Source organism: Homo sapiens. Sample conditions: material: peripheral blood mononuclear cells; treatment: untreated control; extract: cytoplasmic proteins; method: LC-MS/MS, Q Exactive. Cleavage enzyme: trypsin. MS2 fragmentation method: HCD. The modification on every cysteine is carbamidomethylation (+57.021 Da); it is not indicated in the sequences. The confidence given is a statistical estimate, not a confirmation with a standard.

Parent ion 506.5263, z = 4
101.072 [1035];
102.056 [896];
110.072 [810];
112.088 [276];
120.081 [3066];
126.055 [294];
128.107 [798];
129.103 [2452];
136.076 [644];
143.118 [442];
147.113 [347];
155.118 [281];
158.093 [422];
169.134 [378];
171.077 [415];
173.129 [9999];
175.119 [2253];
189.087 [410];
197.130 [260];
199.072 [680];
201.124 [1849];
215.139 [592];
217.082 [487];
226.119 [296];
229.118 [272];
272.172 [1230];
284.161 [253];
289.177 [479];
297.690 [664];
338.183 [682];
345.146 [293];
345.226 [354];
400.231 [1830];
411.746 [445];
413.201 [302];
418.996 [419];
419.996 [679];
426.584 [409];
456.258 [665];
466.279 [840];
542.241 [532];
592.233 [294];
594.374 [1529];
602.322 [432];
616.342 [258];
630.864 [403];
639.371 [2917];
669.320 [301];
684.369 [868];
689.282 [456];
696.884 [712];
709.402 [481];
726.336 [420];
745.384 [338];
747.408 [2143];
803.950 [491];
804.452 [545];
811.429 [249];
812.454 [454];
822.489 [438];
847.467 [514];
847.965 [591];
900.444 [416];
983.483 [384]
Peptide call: TVESITDIRADIDKKYR (0.99)
Chemical formula: C87H147N25O30 | Mass error: +0.8 ppm | Cleavages seen: 12 of 16 | Measured neutral mass: 2022.076 Da
Labelled peaks: 173.129 a2; 639.371 y10 2+; 175.119 y1; 747.408 y12 2+; 201.124 b2; 594.374 y4; 102.056 immonium E; 466.279 y3; 696.884 y11 2+; 338.183 y2; 199.072 int. ES-H2O; 456.258 int. DIRA; 297.690 y4 2+; 136.076 immonium Y; 215.139 int. IT; 847.965 y14 2+ isotope; 804.452 y13 2+ isotope; 847.467 y14 2+; 803.950 y13 2+; 217.082 int. ES; 709.402 y5; 289.177 y4-NH3 2+; 411.746 y6 2+; 822.489 y6; 158.093 y1-NH3; 189.087 int. ES-CO; 426.584 y10 3+; 630.864 y10-NH3 2+; 112.088 immonium R-NH3; 229.118 int. VE; 197.130 int. IT-H2O